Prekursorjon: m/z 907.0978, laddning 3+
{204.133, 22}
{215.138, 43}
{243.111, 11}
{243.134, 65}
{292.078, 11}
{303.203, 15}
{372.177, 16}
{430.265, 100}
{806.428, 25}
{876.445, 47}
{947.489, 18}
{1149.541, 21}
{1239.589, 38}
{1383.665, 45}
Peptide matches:
1. IEEFAAEKPYGFTSSDAAMEELVGK | 90%
Modifications: none | Formula: C121H183N27O42S | Calculated mass: 2718.2735 Da | Error: -0.7 ppm | Explained intensity: 52% | Cleavages seen: 7 of 24 | Residues whose order the peaks leave open: I1-E2, F4-S14, S15-D16, A18-L22, G24-K25
Peak annotations:
ion	m/z
y2+	204.13
a2+	215.14
b2+	243.13
y3+	303.20
b3+	372.18
y8+	876.45
y9+	947.49
y11+	1149.54

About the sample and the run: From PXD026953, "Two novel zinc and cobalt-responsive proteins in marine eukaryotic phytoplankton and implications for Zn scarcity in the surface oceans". Sample details: organism: Thalassiosira pseudonana; strain: CCMP1335; material: whole cells; treatment: zinc added (no cobalt); time: log phase; medium: EDTA-buffered trace metal seawater medium. The protease here was trypsin. Data acquired on Q Exactive.